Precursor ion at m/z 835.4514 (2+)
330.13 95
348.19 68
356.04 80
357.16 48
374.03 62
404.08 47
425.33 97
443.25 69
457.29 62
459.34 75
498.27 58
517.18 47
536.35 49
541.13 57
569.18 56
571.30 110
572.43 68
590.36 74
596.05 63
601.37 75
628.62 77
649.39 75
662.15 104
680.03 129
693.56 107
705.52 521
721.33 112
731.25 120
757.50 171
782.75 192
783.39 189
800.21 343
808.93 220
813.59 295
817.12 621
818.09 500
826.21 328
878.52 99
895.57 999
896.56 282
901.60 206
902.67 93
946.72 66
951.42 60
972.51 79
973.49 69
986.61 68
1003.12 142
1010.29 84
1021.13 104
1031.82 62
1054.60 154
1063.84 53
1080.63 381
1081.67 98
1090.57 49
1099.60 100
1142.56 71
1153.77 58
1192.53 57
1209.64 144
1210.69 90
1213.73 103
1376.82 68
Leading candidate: LFSLEK[Carbamidomethyl]PNLNYFK
Posterior probability: 0.90
Not ruled out: none
Chemical formula: C80H120N18O21
Monoisotopic mass: 1668.8875 Da
Cleavages seen: 9 of 12
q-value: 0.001
Species: Saccharomyces cerevisiae
Assigned peaks: 457.29 -> y3 | 571.30 -> y4 | 895.57 -> y7 | 1080.63 -> y8 | 1209.64 -> y9 | 662.15 -> y10^2 | 705.52 -> y11^2 | 348.19 -> b3 | 590.36 -> b5 | 986.61 -> b8 | 1099.60 -> b9 | 1213.73 -> b10 | 1376.82 -> b11 | 878.52 -> y7-NH3 | 330.13 -> b3-H2O | 443.25 -> b4-H2O | 757.50 -> b6-H2O | 826.21 -> precursor-H2O^2 | 896.56 -> y7 isotope | 1210.69 -> y9 isotope

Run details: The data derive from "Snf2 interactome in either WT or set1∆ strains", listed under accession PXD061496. The sample comes from Saccharomyces cerevisiae. Proteolysis: trypsin. Analysis was carried out on Orbitrap Fusion. MS2 resolution: low (0.5 m/z tolerance).